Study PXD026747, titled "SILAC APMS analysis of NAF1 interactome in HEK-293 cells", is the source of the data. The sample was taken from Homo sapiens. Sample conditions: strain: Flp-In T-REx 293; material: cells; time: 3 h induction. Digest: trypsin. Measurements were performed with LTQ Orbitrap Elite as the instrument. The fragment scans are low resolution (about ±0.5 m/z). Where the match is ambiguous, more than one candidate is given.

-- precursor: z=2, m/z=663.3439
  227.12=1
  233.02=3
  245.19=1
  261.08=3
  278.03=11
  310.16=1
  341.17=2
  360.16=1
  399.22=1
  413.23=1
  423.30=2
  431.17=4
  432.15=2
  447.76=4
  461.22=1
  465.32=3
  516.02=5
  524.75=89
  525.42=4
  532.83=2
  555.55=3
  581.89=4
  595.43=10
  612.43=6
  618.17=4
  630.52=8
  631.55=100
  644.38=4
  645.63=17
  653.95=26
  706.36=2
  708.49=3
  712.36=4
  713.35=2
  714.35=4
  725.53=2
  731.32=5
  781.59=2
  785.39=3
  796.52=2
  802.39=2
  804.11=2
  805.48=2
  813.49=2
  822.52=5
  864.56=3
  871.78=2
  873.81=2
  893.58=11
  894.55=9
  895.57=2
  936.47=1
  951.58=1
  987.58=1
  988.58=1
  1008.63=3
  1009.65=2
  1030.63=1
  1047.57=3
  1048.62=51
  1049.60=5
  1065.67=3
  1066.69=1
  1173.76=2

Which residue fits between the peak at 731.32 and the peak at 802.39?
The difference is 71.07, which corresponds to alanine (A), residue mass 71.04.

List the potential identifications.
YNPENLATLER[Label:13C(6)] (99%)

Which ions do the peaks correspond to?
423.30,y3
595.43,y5
708.49,y6
822.52,y7
1048.62,y9
524.75,y9 2+
581.89,y10 2+
278.03,b2
618.17,b5
731.32,b6
802.39,b7
261.08,b2-NH3
714.35,b6-NH3
785.39,b7-NH3
1049.60,y9 isotope

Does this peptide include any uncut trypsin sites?
None were missed.

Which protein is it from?
Eukaryotic translation initiation factor 3 subunit K (EIF3K, Q9UBQ5), residues 21 to 31.